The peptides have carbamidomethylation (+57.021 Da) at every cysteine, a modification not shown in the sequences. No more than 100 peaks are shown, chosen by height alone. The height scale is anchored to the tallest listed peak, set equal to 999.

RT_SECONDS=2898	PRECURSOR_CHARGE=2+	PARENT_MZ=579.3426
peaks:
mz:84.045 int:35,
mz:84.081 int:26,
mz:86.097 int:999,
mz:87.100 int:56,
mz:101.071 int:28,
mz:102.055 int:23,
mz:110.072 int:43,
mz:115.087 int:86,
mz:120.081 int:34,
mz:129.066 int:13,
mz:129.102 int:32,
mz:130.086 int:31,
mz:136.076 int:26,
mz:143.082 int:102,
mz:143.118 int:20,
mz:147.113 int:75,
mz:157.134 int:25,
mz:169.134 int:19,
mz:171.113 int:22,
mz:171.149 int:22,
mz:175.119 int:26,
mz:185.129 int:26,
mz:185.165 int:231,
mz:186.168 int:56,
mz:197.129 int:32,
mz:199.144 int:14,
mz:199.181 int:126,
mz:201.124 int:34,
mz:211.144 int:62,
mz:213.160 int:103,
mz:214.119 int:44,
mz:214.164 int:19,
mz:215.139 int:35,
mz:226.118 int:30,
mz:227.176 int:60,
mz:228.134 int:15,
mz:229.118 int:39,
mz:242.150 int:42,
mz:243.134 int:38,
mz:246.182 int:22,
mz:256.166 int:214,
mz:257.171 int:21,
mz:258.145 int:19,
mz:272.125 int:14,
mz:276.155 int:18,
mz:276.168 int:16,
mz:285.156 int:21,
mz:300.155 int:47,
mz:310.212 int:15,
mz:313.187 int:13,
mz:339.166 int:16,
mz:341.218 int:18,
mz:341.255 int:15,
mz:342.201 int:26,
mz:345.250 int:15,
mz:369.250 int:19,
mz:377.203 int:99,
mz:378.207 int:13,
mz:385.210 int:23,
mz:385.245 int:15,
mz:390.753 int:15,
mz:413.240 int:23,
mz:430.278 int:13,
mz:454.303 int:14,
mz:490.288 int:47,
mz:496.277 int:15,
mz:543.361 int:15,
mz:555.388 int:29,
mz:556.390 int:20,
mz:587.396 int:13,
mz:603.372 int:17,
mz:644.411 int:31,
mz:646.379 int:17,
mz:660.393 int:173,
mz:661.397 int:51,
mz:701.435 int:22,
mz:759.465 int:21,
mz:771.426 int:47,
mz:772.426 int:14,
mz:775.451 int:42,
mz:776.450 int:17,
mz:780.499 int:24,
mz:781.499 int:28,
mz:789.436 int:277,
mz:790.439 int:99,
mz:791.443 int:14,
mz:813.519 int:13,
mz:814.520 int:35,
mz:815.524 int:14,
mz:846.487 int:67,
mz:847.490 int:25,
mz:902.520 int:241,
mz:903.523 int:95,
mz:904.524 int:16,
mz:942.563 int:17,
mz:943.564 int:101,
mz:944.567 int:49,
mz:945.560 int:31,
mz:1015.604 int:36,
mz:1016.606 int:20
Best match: AAIIEGLLTEK
Estimated probability: 99%
Other candidates: n/a
Formula: C52H92N12O17
Precursor mass error: +0.3 ppm
Matched intensity: 66%
Cleavages seen: 9 of 10
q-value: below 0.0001
Source protein: DNA topoisomerase (topB, Q0K5G1)
Residues: 530-540
Organism: Cupriavidus necator
Precursor neutral mass: 1156.671 Da
Ion assignments:
m/z 147.113: y1
m/z 276.155: y2
m/z 377.203: y3
m/z 490.288: y4
m/z 603.372: y5
m/z 660.393: y6
m/z 789.436: y7
m/z 902.520: y8
m/z 1015.604: y9
m/z 143.082: b2
m/z 256.166: b3
m/z 369.250: b4
m/z 129.102: y1-H2O
m/z 130.086: y1-NH3
m/z 258.145: y2-H2O
m/z 771.426: y7-H2O
m/z 115.087: a2
m/z 341.255: a4
m/z 143.118: GL-CO internal
m/z 157.134: AI-CO internal
m/z 171.113: GL internal
m/z 185.129: AI internal
m/z 197.129: LT-H2O internal
m/z 199.181: II-CO internal
m/z 215.139: LT internal
m/z 227.176: II internal
m/z 243.134: IE internal
m/z 300.155: IEG internal
m/z 385.245: GLLT internal
m/z 413.240: IIEG internal
m/z 84.045: E-H2O immonium
m/z 84.081: K-NH3 immonium
m/z 86.097: L/I immonium
m/z 102.055: E immonium
m/z 87.100: L/I immonium M+1
m/z 257.171: b3 M+1
m/z 378.207: y3 M+1
m/z 661.397: y6 M+1
m/z 772.426: y7-H2O M+1
m/z 790.439: y7 M+1
m/z 791.443: y7 M+2
m/z 903.523: y8 M+1
m/z 904.524: y8 M+2
m/z 1016.606: y9 M+1
Likely interfering peptide: AAVVLIEQGAPQPIVVK, 3+, precursor 578.02. Ions: b3 242.150, y2 246.182, b4 341.218, y3 345.250, b5 454.303, y5 555.388, y7 780.499

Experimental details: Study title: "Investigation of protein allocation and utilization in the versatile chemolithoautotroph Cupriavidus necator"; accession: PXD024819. Species sampled: Cupriavidus necator H16. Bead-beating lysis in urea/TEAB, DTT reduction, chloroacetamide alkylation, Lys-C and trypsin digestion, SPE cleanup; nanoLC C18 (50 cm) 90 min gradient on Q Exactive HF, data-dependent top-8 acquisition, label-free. Sample conditions: strain: H16 (DSM 428); genome: GCA_000009285.2; material: whole cells; setting: chemostat steady state; medium: minimal medium, ammonium limitation (fructose carbon source); dilution rate: 0.20 per hour. Cleaved with trypsin. Instrument: Q Exactive HF; fragmentation: HCD.